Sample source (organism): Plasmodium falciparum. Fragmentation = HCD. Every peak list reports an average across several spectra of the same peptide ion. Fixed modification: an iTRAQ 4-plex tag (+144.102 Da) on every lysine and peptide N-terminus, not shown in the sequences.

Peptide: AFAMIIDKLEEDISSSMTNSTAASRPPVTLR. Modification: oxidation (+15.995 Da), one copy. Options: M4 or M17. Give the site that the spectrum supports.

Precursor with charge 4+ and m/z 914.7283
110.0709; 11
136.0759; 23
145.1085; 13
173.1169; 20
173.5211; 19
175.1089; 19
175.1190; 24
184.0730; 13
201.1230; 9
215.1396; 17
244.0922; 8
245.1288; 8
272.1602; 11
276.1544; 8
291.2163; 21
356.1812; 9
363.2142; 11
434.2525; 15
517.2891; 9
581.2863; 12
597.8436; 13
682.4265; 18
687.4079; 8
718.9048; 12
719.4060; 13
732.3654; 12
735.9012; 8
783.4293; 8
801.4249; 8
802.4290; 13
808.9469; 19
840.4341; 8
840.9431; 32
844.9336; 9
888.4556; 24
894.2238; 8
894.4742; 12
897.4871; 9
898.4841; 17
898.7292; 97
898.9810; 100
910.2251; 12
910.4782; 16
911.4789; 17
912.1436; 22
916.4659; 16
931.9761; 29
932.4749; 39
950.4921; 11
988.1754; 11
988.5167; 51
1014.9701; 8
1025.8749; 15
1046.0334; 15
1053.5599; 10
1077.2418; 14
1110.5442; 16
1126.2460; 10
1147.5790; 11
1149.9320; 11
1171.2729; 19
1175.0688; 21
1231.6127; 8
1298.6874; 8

Evidence: b12(2+) at 840.9431, y18(2+) at 931.9761 and y19(2+) at 988.5167. Fits M4. Does not fit M17. The modification resides on M4; written in full, AFAM[+15.9949]IIDKLEEDISSSMTNSTAASRPPVTLR.

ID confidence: 99%
Fragment matches: 175.1190 -> y1 | 682.4265 -> y6 | 735.9012 -> y14(2+) | 801.4249 -> y15(2+) | 844.9336 -> y16(2+) | 888.4556 -> y17(2+) | 931.9761 -> y18(2+) | 988.5167 -> y19(2+) | 1046.0334 -> y20(2+) | 1110.5442 -> y21(2+) | 1175.0688 -> y22(2+) | 1231.6127 -> y23(2+) | 912.1436 -> y24(3+) | 950.4921 -> y25(3+) | 988.1754 -> y26(3+) | 1025.8749 -> y27(3+) | 1147.5790 -> y30(3+) | 363.2142 -> b2 | 434.2525 -> b3 | 581.2863 -> b4 | 597.8436 -> b8(2+) | 718.9048 -> b10(2+) | 783.4293 -> b11(2+) | 840.9431 -> b12(2+) | 897.4871 -> b13(2+) | 517.2891 -> b4-CH4SO | 932.4749 -> b14-NH3(2+) | 898.7292 -> precursor-CH4SO(4+) | 910.2251 -> precursor-H2O(4+) | 910.4782 -> precursor-NH3(4+) | 201.1230 -> IS internal | 215.1396 -> TL internal | 145.1085 -> tag ion | 719.4060 -> b10(2+)+i | 898.9810 -> precursor-CH4SO(4+)+i